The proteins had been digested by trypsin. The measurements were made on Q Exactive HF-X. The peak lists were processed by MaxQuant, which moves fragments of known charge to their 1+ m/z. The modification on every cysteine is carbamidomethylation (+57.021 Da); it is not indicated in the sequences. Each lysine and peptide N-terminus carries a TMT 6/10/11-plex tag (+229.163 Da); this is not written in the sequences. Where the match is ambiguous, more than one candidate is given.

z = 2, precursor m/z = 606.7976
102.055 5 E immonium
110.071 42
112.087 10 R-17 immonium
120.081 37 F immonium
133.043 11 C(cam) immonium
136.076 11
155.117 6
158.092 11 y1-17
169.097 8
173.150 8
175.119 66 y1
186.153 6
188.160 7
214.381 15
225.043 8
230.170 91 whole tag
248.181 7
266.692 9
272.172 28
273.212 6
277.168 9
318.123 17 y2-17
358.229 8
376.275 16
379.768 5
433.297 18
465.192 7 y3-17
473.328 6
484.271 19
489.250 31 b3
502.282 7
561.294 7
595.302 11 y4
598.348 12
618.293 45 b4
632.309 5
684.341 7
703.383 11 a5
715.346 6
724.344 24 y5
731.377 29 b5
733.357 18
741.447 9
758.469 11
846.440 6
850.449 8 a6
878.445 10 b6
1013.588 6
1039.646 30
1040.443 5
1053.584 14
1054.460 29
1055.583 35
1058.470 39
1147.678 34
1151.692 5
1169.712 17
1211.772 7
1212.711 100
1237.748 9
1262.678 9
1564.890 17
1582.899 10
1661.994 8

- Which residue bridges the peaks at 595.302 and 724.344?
  Taking the difference yields 129.042, in agreement with glutamate (E), residue mass 129.043.

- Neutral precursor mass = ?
  Taking the proton mass 1.00728 off the m/z and then multiplying by 2 gives 1211.581 Da.

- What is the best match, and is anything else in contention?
  GSDEIFCR
P(correct): 0.98

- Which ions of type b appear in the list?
  b3, b4, b5 and b6.

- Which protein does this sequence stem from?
  Rap guanine nucleotide exchange factor-like 1 (RAPGEFL1, Q9UHV5), residues 312 to 319.

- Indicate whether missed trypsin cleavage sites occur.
  No.